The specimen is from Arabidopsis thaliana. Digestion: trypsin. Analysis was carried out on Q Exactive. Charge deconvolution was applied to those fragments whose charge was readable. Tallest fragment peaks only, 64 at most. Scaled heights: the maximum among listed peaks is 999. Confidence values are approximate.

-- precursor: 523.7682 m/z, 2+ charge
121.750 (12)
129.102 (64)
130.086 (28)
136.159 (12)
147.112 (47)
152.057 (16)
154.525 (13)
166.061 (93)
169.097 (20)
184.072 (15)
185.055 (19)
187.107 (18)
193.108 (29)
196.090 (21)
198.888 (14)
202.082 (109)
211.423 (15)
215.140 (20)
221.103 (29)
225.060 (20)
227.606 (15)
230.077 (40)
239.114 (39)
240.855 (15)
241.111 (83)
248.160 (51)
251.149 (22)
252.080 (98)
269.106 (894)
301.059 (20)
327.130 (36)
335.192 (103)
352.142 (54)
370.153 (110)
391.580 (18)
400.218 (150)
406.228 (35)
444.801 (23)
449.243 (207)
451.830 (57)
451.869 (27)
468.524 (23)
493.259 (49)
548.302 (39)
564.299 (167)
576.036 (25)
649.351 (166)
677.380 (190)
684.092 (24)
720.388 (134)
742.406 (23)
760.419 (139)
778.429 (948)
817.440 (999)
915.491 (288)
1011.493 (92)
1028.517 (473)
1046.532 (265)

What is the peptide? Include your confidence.
MHTLASASTK
Match probability: 0.99
Alternative assignments: none found

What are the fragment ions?
778.429 -> y8; 269.106 -> b2; 915.491 -> y9; 1046.532 -> parent; 449.243 -> y9-H2O^2+; 677.380 -> y7; 564.299 -> y6; 760.419 -> y8-H2O; 370.153 -> b3; 335.192 -> y3; 241.111 -> a2; 129.102 -> y1-H2O; 352.142 -> b3-H2O; 248.160 -> y2; 493.259 -> y5; 147.112 -> y1; 239.114 -> int(HT); 406.228 -> y4; 221.103 -> int(HT-H2O); 130.086 -> y1-NH3; 215.140 -> int(TL)

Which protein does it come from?
Large ribosomal subunit protein uL18c (RPL18, Q9SX68), residues 96 to 105; it is shared, with other genes numbering 1.